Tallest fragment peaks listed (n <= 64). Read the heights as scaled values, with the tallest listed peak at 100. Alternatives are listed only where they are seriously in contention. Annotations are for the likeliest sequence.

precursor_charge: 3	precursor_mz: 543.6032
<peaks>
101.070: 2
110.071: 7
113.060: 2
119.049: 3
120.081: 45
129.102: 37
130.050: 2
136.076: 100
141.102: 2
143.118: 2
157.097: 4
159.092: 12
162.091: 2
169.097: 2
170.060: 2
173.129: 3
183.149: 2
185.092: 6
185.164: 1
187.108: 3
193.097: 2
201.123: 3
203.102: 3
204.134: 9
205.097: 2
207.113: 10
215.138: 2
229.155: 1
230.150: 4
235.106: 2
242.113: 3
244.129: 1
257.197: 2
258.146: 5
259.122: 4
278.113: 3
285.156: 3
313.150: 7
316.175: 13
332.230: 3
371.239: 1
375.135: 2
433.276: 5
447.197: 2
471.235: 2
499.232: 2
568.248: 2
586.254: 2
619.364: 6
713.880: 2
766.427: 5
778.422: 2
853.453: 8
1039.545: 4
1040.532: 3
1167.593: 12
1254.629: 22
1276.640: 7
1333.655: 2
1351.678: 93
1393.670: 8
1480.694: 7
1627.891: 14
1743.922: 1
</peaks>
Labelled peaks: {"imm. F": 120.081, "imm. Y": 136.076, "internal PS-CO": 157.097, "imm. W": 159.092, "internal PS": 185.092, "y2-NH3": 187.108, "y2": 204.134, "internal SF-CO": 207.113, "internal TK": 230.150, "internal SF": 235.106, "internal PSG": 242.113, "internal KK": 257.197, "b3": 278.113, "internal PSGA": 313.150, "y3": 332.230, "y4": 433.276, "internal PSGAW": 499.232, "y5": 619.364, "y6": 766.427, "y7": 853.453, "y8": 1039.545, "y10": 1167.593, "y11": 1254.629, "y12-H2O": 1333.655, "y12": 1351.678}
Top hit: GGYPSGAWSFWTKKG
Certainty: very likely, 90%
Molecular formula: C78H105N19O20
Calculated mass: 1627.7783 Da
Cleavages seen: 10 of 14
Protein match: Cathepsin B (Ctsb, P10605)
Precursor neutral mass: 1627.788 Da
Residues whose order the peaks leave open: G1-Y3, G6-A7, K14-G15

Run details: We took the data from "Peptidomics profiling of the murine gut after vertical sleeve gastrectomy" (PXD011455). The sample under study is from Mus musculus. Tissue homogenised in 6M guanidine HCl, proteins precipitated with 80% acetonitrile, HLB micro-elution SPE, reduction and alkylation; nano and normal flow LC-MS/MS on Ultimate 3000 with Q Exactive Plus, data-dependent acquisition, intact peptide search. Recorded for this sample: extract: 80% acetonitrile supernatant, HLB solid phase extraction, reduced and alkylated peptides. Was there a digestion step? No, the peptides were measured without protease treatment.